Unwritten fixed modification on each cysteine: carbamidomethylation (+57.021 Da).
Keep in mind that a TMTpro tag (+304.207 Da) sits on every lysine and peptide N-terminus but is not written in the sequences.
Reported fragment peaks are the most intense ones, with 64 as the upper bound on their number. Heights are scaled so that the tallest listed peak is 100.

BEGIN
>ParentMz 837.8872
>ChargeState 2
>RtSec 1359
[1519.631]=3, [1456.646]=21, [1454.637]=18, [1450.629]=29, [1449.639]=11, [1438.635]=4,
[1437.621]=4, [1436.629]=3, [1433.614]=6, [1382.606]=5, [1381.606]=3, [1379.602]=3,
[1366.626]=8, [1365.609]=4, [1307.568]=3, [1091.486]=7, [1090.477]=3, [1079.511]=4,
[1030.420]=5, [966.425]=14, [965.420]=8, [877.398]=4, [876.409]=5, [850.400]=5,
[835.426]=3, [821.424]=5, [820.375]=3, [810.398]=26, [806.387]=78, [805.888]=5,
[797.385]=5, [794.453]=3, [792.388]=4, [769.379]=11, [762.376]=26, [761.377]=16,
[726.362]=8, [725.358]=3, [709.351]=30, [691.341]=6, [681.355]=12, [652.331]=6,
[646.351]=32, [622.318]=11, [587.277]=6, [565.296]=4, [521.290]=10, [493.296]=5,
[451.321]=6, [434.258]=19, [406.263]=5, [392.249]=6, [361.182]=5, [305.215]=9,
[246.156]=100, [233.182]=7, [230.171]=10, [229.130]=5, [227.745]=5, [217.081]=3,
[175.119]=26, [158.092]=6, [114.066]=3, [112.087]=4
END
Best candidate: SEMM[+15.9949]DDLATDAR (high, 95%)
Precursor error: +2.2 ppm
Share of listed intensity explained: 36%
Bonds covered: 9 of 11
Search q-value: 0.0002
Protein match: FAD-linked sulfhydryl oxidase ALR (GFER, P55789)
Position in protein: 24-35
Neutral mass: 1673.760 Da
Order taken from the database: L7-T9
Interpreted peaks:
246.156	y2
646.351	y6
175.119	y1
761.377	y7
521.290	b2
305.215	cleaved tag
965.420	b6-CH4SO
158.092	y1-NH3
652.331	b3
392.249	b1
361.182	y3
493.296	a2
229.130	y2-NH3
805.888	p-CH4SO²⁺
876.409	y8
112.087	R-NH3 immonium
1365.609	b10-CH4SO
1090.477	y10-CH4SO

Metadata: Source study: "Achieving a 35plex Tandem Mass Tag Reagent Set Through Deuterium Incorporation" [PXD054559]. The specimen is from Homo sapiens. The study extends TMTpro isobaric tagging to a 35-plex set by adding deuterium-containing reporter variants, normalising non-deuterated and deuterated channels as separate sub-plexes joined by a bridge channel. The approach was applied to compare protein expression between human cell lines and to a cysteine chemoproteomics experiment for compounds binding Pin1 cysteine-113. The sample: material: cells. Enzymatic digestion was performed using trypsin. Fragmentation | HCD.